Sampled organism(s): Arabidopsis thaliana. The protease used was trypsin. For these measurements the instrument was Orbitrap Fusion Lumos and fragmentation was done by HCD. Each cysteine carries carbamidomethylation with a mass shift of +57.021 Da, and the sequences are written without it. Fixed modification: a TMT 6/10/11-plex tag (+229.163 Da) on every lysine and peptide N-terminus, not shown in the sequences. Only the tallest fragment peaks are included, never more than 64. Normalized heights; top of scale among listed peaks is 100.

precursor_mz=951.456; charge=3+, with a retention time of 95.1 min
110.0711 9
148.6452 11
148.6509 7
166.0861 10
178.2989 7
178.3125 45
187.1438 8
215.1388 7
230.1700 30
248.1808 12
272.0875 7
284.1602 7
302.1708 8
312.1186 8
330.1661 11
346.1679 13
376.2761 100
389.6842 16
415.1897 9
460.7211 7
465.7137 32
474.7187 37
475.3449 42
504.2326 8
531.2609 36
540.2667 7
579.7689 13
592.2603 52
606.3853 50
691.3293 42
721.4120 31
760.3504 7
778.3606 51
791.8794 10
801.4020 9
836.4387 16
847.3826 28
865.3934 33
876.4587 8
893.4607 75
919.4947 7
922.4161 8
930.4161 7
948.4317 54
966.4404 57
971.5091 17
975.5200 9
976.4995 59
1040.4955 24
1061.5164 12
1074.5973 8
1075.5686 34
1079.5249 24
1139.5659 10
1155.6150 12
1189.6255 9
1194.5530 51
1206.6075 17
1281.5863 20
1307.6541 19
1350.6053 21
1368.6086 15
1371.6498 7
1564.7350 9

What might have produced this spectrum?
CSDVSSTIDSSLTMVM[+15.9949]GDDMVK
Confidence: 0.99

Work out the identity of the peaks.
187.1438  internal TI-CO
215.1388  internal TI
230.1700  tag ion
284.1602  internal STI-H2O
302.1708  internal STI
330.1661  internal TID
376.2761  y1
475.3449  y2
592.2603  b3
606.3853  y3
691.3293  b4
721.4120  y4
760.3504  b5-H2O
778.3606  b5
836.4387  y5
847.3826  b6-H2O
865.3934  b6
893.4607  y6
948.4317  b7-H2O
966.4404  b7
976.4995  y7-CH4SO
1040.4955  y7
1061.5164  b8-H2O
1075.5686  y8-CH4SO
1079.5249  b8
1139.5659  y8
1194.5530  b9
1206.6075  y9-CH4SO
1281.5863  b10
1307.6541  y10-CH4SO
1350.6053  b11-H2O
1368.6086  b11
1371.6498  y10
1564.7350  b13-H2O

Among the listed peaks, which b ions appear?
b3, b4, b5, b6, b7, b8, b9, b10 and b11.

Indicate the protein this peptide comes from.
Glyceraldehyde-3-phosphate dehydrogenase GAPA2, chloroplastic (GAPA2, Q9LPW0), residues 351 to 372; number of other genes with the same peptide: 2.

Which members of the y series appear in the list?
y1, y2, y3, y4, y5, y6, y7, y8 and y10.